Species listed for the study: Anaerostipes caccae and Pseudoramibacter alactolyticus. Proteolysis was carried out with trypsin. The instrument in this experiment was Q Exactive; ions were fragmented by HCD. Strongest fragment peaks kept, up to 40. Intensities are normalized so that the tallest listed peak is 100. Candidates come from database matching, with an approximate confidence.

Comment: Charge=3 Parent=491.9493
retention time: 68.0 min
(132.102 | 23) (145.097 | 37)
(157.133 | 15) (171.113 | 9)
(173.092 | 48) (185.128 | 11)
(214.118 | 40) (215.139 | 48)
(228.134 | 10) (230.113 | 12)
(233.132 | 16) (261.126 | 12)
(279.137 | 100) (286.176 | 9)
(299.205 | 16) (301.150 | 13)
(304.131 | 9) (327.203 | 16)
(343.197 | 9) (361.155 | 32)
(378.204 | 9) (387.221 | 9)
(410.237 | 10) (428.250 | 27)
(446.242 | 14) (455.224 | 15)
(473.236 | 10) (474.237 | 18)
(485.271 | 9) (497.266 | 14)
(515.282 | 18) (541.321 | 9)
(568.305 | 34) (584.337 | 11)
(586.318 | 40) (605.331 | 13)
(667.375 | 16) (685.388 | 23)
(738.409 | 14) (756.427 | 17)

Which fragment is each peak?
132.102 (y1), 145.097 (a2), 157.133 (int AL-28), 171.113 (int AV), 173.092 (b2), 185.128 (int AL), 214.118 (int GGV), 215.139 (y2-64), 228.134 (int LGG), 230.113 (int TGA), 261.126 (y2-18), 279.137 (y2), 286.176 (b3), 301.150 (int TGAA), 304.131 (int GVM[Oxidation]), 327.203 (int LGGV), 343.197 (int ALTG), 361.155 (int GGVM[Oxidation]), 378.204 (y3), 387.221 (b4), 428.250 (y5-64), 497.266 (b6-18), 515.282 (b6), 568.305 (b7-18), 586.318 (b7), 605.331 (y6), 667.375 (b8-18), 685.388 (b8), 738.409 (b9-18), 756.427 (b9)

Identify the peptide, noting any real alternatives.
1. TALTGAAVAILGGVM[Oxidation]L	99%

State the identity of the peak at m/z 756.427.
At m/z 756.427: b9, corresponding to the first 9 residues (TALTGAAVA), charge 1+.

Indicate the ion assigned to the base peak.
m/z 279.137 is labelled y2, which refers to the last 2 residues (ML), charge 1+.

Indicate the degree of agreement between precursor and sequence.
Taking 491.9497 as the calculated m/z, the error equals -0.8 ppm.

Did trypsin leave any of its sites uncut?
Count: 0.